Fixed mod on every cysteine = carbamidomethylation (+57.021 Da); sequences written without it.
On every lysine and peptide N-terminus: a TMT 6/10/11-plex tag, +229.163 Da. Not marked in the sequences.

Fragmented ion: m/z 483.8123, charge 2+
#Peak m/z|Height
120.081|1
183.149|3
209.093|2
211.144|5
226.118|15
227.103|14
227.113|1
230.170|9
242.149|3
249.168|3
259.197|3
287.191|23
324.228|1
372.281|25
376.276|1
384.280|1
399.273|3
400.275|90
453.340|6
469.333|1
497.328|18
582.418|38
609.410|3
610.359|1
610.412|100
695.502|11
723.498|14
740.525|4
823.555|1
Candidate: GIPLLQP (80%) or GLPLLQP (15%)
Annotation, taking the likeliest candidate:
  183.149 internal-IP-CO
  211.144 internal-IP
  226.118 y2-H2O
  227.103 y2-NH3
  230.170 tag ion
  242.149 internal-LQ
  259.197 a1
  287.191 b1
  324.228 internal-IPL
  372.281 a2
  400.275 b2
  469.333 a3
  497.328 b3
  582.418 a4
  610.412 b4
  695.502 a5
  723.498 b5

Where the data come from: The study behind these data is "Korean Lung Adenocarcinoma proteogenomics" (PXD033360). This one is from Homo sapiens. The sample: material: lung tissue; clinical group: never-smoker lung adenocarcinoma without EGFR or ALK alteration; extract: tryptic peptides, high-pH reversed-phase fraction, global proteome; fraction: 19. Protease used: trypsin. The spectra come from Q Exactive, and fragmentation was by HCD.